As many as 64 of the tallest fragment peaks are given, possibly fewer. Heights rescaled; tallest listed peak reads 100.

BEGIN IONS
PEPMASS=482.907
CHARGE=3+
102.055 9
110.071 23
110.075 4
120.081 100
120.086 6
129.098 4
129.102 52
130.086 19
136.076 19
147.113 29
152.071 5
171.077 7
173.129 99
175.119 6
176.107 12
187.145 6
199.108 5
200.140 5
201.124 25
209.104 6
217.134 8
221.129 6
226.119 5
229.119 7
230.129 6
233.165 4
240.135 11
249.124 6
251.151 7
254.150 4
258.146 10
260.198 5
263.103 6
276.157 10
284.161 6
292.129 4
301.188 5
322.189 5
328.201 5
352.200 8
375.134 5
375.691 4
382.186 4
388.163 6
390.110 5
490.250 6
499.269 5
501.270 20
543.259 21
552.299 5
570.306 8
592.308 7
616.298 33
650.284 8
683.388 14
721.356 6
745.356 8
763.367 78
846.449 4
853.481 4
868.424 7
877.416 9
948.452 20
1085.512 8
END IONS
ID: FTIHAINC[Carbamidomethyl]DVEK
Confidence in the match: very high, 99%
Close rivals: none in contention
Modified residues: carbamidomethylation on C8
Explained intensity: 46%
Bond coverage: 9 of 11
Measured neutral mass: 1445.699 Da
Fragment assignments:
102.055	imm(E)
110.071	imm(H)
120.081	imm(F)
129.102	y1-18
130.086	y1-17
147.113	y1
221.129	a2
249.124	b2
258.146	y2-18
276.157	y2
322.189	int. IHA
352.200	int. TIH
375.134	int. C[Carbamidomethyl]DV
388.163	int. INC[Carbamidomethyl]
390.110	int. NC[Carbamidomethyl]D
490.250	y4
499.269	b4
543.259	y9^2+
552.299	b5-18
570.306	b5
650.284	y5
683.388	b6
877.416	y7
948.452	y8
1085.512	y9

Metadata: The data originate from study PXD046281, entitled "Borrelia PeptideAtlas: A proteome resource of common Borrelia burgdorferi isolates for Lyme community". The specimen is from Borreliella burgdorferi.